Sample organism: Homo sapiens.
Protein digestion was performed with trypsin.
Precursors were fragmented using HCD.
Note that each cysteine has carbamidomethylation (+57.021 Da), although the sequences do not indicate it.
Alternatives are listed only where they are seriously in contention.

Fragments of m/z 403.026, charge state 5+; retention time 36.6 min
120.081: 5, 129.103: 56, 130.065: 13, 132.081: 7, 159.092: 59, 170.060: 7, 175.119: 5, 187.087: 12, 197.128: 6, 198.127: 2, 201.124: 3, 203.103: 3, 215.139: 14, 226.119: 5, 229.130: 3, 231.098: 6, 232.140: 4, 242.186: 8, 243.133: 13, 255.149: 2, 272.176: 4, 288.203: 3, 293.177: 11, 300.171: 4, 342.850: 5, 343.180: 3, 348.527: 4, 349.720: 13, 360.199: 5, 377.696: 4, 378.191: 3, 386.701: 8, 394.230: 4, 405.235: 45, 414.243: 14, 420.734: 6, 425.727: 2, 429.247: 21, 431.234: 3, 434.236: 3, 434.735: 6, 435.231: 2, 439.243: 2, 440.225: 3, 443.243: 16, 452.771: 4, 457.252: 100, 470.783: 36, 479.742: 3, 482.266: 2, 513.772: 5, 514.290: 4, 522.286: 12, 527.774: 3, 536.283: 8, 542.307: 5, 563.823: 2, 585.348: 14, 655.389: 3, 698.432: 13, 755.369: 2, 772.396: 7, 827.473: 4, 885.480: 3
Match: KNNGKTEIWLELKPQGR
P(correct): 0.99
Mods: none | Molecular formula: C89H147N27O26 | Share of listed intensity explained: 69% | Measured neutral mass: 2010.094 Da
Annotated peaks: 457.252 is y4, 159.092 is W immonium, 405.235 is y7-H2O++, 470.783 is y8++, 443.243 is b8++, 215.139 is internal EI-CO, 585.348 is y5, 414.243 is y7++, 243.133 is internal EI, 698.432 is y6, 349.720 is y6++, 293.177 is y5++, 242.186 is internal LK, 536.283 is b9++, 386.701 is b7++, 772.396 is b7, 231.098 is internal TE, 434.735 is b8-NH3++, 542.307 is b5, 175.119 is y1, 226.119 is b2-NH3, 360.199 is y3, 377.696 is b7-H2O++, 232.140 is y2, 300.171 is internal IW, 272.176 is internal IW-CO, 827.473 is y7, 203.103 is internal TE-CO, 434.236 is b8-H2O++, 378.191 is b7-NH3++, 440.225 is y4-NH3, 885.480 is b8, 229.130 is y4++, 527.774 is b9-NH3++, 439.243 is y4-H2O, 563.823 is y9++, 755.369 is b7-NH3